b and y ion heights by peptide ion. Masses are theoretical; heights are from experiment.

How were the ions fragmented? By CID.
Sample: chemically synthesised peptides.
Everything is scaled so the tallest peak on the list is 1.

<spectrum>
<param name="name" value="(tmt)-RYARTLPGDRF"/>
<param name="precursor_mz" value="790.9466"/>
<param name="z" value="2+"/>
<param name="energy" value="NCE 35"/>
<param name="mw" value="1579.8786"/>
<moz>322.187 386.271 572.843 591.289 620.372 630.357 704.373 708.407 776.473 805.420 990.605 1259.706</moz>
<int>0.090 0.010 0.020 0.020 0.010 0.260 0.030 1.000 0.010 0.010 0.020 0.110</int>
<assignment>"y2" "b1" "b8++" "y5" "b3" "b9++" "y6" "b10++" "b4" "y7" "b6" "b9"</assignment>
</spectrum>

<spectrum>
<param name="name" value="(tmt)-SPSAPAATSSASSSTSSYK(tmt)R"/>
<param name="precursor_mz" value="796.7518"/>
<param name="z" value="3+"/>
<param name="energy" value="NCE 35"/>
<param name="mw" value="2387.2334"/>
<moz>317.202 391.740 435.256 485.780 501.287 529.296 532.377 572.324 572.812 616.328 651.846 669.377 695.440 738.878 740.414 782.472 789.402 811.451 824.921 860.439 869.504 908.966 912.499 944.484 970.552 988.000 999.531 1036.526 1057.584 1086.563 1107.568 1144.616 1157.600 1231.648 1244.632 1302.685 1331.664 1389.717 1418.696 1476.749 1577.797 1648.834 1816.924</moz>
<int>0.170 0.010 0.030 0.010 0.080 0.030 0.040 0.240 0.080 0.040 0.080 0.040 0.110 0.140 0.140 0.140 0.030 0.080 0.050 0.020 0.040 0.350 0.040 0.110 0.040 0.040 0.040 1.000 0.040 0.020 0.240 0.060 0.020 0.060 0.030 0.020 0.010 0.020 0.010 0.030 0.040 0.010 0.020</int>
<assignment>"b1" "y4++" "y5++" "y6++" "b3" "y7++" "y2" "b4" "y8++" "y9++" "y10++" "b5" "y3" "y12++" "b6" "y4" "y13++" "b7" "y14++" "y15++" "y5" "y16++" "b8" "y17++" "y6" "y18++" "b9" "y19++" "y7" "b10" "b19++" "y8" "b11" "y9" "b12" "y10" "b13" "y11" "b14" "y12" "y13" "y14" "y16"</assignment>
</spectrum>

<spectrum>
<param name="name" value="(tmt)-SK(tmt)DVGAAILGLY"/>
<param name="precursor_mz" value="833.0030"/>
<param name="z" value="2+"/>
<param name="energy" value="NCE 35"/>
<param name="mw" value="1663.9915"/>
<moz>295.165 465.271 508.811 544.329 600.871 649.392 657.413 674.460 685.924 720.429 742.466 777.451 789.487 876.519 888.555 945.577 1016.614 1087.651 1200.735 1313.819 1370.841</moz>
<int>0.010 0.030 0.090 0.360 0.500 0.010 0.480 0.050 1.000 0.020 0.630 0.040 0.100 0.030 0.030 0.020 0.020 0.060 0.100 0.020 0.030</int>
<assignment>"y2" "y4" "b6++" "b7++" "b8++" "y6" "b9++" "b2" "b10++" "y7" "b11++" "y8" "b3" "y9" "b4" "b5" "b6" "b7" "b8" "b9" "b10"</assignment>
</spectrum>

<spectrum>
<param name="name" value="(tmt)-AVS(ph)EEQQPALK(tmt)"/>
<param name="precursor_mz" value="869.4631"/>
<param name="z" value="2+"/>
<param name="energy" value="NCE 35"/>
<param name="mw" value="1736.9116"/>
<moz>301.207 376.276 400.276 489.360 560.397 567.274 657.450 696.317 785.508 825.359 913.567 953.418 1042.609 1081.476 1171.652 1249.566 1338.650 1362.650 1437.719</moz>
<int>0.070 0.260 0.110 0.110 0.020 0.010 1.000 0.040 0.160 0.150 0.160 0.170 0.160 0.490 0.250 0.050 0.070 0.170 0.020</int>
<assignment>"b1" "y1" "b2" "y2" "y3" "b3" "y4" "b4" "y5" "b5" "y6" "b6" "y7" "b7" "y8" "b9" "y9" "b10" "y10"</assignment>
</spectrum>

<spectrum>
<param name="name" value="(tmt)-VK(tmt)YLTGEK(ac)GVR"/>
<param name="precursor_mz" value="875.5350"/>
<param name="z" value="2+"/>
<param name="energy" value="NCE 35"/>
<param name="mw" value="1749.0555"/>
<moz>315.682 329.239 331.209 344.193 451.259 501.314 532.349 560.860 625.381 630.357 686.497 687.378 710.434 711.419 738.945 788.426 849.560 901.510 962.644 1063.692 1064.573 1120.713 1249.756 1419.861 1421.831 1476.883 1575.951</moz>
<int>0.040 0.100 0.070 0.010 0.010 0.730 0.060 0.130 0.190 0.060 0.380 0.430 0.400 0.520 0.780 1.000 0.320 0.210 0.340 0.250 0.460 0.110 0.550 0.100 0.300 0.050 0.310</int>
<assignment>"y5++" "b1" "y3" "y6++" "y8++" "y4" "b5++" "b6++" "b7++" "y5" "b2" "y6" "b8++" "y10++" "b9++" "y7" "b3" "y8" "b4" "b5" "y9" "b6" "b7" "b8" "y10" "b9" "b10"</assignment>
</spectrum>

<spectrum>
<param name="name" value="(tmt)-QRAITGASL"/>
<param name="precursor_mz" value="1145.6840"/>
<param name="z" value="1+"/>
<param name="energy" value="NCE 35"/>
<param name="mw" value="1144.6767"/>
<moz>358.229 514.330 585.367 632.361 698.451 788.462 799.499 856.520 927.557 1014.589</moz>
<int>0.234 0.571 0.208 0.013 0.234 0.351 0.169 0.247 0.468 1.000</int>
<assignment>"b1" "b2" "b3" "y7" "b4" "y8" "b5" "b6" "b7" "b8"</assignment>
</spectrum>

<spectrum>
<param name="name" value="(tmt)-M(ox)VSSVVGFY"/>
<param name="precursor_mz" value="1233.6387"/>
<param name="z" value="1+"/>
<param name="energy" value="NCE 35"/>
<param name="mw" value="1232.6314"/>
<moz>377.206 476.274 563.306 650.338 749.406 848.475 857.440 905.496 1052.565</moz>
<int>0.030 0.050 0.070 0.130 0.450 0.810 0.010 0.370 1.000</int>
<assignment>"b1" "b2" "b3" "b4" "b5" "b6" "y8" "b7" "b8"</assignment>
</spectrum>

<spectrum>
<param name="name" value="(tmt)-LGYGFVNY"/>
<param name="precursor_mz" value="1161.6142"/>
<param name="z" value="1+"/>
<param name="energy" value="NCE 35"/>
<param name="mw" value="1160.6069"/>
<moz>343.254 400.276 563.339 620.361 762.346 767.429 819.367 866.497 980.540</moz>
<int>0.060 0.080 0.230 0.350 0.010 0.980 0.070 1.000 0.860</int>
<assignment>"b1" "b2" "b3" "b4" "y6" "b5" "y7" "b6" "b7"</assignment>
</spectrum>

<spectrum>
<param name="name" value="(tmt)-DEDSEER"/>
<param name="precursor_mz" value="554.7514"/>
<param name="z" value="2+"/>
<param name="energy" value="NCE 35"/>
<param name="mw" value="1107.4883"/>
<moz>175.119 304.162 345.197 433.204 474.240 520.236 589.267 635.263 676.299 764.306 805.341 934.384</moz>
<int>0.140 0.700 0.120 0.010 0.080 0.730 0.980 0.080 0.110 0.130 1.000 0.250</int>
<assignment>"y1" "y2" "b1" "y3" "b2" "y4" "b3" "y5" "b4" "y6" "b5" "b6"</assignment>
</spectrum>

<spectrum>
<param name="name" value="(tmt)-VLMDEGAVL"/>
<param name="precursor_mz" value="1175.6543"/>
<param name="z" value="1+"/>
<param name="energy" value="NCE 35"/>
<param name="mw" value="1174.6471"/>
<moz>442.323 573.363 688.390 817.433 874.454 945.491 1044.560</moz>
<int>0.050 0.040 0.290 0.150 0.110 0.540 1.000</int>
<assignment>"b2" "b3" "b4" "b5" "b6" "b7" "b8"</assignment>
</spectrum>